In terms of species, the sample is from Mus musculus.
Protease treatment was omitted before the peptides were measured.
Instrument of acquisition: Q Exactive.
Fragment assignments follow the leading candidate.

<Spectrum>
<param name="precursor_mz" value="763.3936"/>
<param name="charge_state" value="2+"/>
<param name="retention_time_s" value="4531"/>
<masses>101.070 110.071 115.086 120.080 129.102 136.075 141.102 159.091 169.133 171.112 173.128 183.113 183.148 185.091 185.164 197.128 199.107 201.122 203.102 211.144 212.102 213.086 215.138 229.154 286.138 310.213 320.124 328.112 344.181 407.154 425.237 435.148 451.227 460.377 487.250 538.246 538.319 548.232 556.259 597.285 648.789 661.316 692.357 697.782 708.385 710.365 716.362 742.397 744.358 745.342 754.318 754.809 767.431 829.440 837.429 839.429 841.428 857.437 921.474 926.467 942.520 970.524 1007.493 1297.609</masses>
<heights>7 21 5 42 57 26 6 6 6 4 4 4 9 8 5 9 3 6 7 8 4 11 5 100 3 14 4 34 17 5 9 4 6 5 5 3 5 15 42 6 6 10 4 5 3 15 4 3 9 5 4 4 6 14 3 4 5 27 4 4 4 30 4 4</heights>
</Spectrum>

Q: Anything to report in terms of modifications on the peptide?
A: No modifications to list.

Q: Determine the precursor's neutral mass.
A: The expression (m/z − 1.00728) × 2 evaluates to 1524.773 Da.

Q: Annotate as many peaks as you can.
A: 229.154 [y2 +PI] | 344.181 [y3 +D] | 556.259 [y5 +PD] | 211.144 [b2 +IP] | 310.213 [b3 +V] | 538.319 [b5 +ID] | 710.365 [b7 +GD] | 857.437 [b8 +F] | 970.524 [b9 +I] | 1297.609 [b12 +PDD] | 538.246 [y5-H2O] | 692.357 [b7-H2O] | 839.429 [b8-H2O] | 183.148 [a2] | 829.440 [a8] | 942.520 [a9] | 169.133 [internal PV-CO] | 185.091 [internal PD-CO] | 197.128 [internal PV] | 213.086 [internal PD] | 286.138 [internal IDG] | 320.124 [internal GDF] | 328.112 [internal PDD] | 425.237 [internal PVID] | 435.148 [internal DGDF] | 597.285 [internal PVIDGD] | 120.080 [immonium F]

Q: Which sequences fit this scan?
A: IPVIDGDFIPDDPI
Certainty: high

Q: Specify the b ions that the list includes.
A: b2, b3, b5, b7, b8, b9 and b12.